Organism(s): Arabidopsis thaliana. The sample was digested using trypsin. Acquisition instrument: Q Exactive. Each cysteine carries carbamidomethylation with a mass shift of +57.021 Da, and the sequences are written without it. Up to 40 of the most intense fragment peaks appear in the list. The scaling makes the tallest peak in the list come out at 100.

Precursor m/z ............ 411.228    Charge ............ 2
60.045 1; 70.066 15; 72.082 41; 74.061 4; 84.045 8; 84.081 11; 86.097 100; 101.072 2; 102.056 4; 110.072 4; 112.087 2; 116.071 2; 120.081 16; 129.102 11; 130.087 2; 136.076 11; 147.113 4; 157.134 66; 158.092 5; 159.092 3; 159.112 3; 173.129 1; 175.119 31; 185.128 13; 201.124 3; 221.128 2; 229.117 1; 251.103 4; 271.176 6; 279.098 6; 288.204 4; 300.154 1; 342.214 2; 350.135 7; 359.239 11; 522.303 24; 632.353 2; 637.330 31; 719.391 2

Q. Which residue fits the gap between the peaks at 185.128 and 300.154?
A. The gap equals 115.026 and corresponds to aspartate (D), which has a residue mass of 115.027.

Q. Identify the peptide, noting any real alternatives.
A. ALDYAIR [high]

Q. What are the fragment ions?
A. y1 +R (175.119), y2 +I (288.204), y3 +A (359.239), y4 +Y (522.303), y5 +D (637.330), b2 +AL (185.128), b3 +D (300.154), y1-NH3 (158.092), y2-NH3 (271.176), y3-NH3 (342.214), a2 (157.134), int. LD-CO (201.124), int. LD (229.117), int. DY-CO (251.103), int. DY (279.098), int. DYA (350.135), imm. L/I (86.097), imm. R-NH3 (112.087), imm. Y (136.076)

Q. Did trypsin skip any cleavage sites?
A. The peptide contains none.

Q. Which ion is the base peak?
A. The m/z 86.097 peak is imm. L/I, meaning the immonium ion of leucine or isoleucine.